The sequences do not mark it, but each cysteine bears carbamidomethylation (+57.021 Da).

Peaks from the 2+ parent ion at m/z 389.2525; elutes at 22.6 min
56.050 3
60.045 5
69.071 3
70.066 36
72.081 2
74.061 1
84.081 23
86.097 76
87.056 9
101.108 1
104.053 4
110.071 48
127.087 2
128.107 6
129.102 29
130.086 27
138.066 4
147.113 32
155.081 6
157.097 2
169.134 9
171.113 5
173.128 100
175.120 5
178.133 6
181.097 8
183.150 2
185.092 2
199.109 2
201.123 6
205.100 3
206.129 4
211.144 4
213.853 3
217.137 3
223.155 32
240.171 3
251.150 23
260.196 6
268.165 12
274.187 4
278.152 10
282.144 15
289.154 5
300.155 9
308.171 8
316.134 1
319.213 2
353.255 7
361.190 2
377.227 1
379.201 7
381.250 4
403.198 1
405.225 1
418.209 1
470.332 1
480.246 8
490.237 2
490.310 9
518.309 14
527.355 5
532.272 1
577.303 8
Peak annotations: y(1) = 147.113, y(2) = 260.196, y(4) = 470.332, y(5) = 527.355, b(2) = 251.150, b(3) = 308.171, b(4) = 405.225, b(5) = 518.309, y(1)-H2O = 129.102, y(1)-NH3 = 130.086, a(2) = 223.155, a(4) = 377.227, a(5) = 490.310, internal GP-CO = 127.087, internal GP = 155.081, internal IG = 171.113, internal PL-CO = 183.150, internal PL = 211.144, internal IGP = 268.165, internal IGPL = 381.250, imm(P) = 70.066, imm(K-NH3) = 84.081, imm(L/I) = 86.097, imm(K) = 101.108, imm(H) = 110.071
Hits:
1) HIGPLIK - firm, 98%
Modified residues: none | Elemental formula: C37H64N10O8 | Calculated mass: 776.4909 Da | Error: -0.5 ppm | Share of listed intensity explained: 60% | Bond coverage: 5 of 6 | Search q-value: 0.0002 | Measured neutral mass: 776.490 Da | Order taken from the database: H1-I2

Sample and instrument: Sample organism: Hyphomicrobium sp. MC8b. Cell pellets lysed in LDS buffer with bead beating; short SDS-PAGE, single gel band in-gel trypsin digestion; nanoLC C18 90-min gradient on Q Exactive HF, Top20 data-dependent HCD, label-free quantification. The sample: strain: MC8b; material: cells; medium: mineral minimal medium; time: exponential phase; genome: PRJEB40967. Digested with trypsin. Analysis was carried out on Q Exactive HF.